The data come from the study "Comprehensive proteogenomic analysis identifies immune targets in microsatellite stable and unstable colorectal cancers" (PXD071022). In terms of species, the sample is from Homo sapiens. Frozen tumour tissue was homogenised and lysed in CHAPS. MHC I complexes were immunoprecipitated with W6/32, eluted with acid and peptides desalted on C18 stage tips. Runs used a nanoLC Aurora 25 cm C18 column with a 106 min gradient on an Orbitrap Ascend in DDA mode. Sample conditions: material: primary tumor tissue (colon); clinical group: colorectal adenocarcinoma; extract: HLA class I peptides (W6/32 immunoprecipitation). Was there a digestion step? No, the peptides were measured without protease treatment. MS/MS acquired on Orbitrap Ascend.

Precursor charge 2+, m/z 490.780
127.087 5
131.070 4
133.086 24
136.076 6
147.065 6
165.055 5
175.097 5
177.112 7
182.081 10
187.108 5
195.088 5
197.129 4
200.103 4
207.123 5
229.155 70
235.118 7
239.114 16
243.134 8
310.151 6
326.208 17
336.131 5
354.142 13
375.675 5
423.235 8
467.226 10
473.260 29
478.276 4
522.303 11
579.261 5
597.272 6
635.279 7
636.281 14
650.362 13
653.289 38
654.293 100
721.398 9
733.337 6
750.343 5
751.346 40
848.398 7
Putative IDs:
1. THALVQAQL | 0.90
Mods: none
Calculated monoisotopic mass: 979.5451 Da
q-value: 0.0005
Organism: Homo sapiens
Stretches of unproven order: T1-H2, Q8-L9
Ion assignments:
239.114 b2
650.362 b6
522.303 b5
721.398 b7
423.235 b4
243.134 y2-NH3
310.151 b3
Probable co-eluting peptide: THDLEGPPL, 2+, precursor 489.75. Ions: y2 229.155, y3 326.208, b3 354.142, b4 467.226, b6 653.289, b7 750.343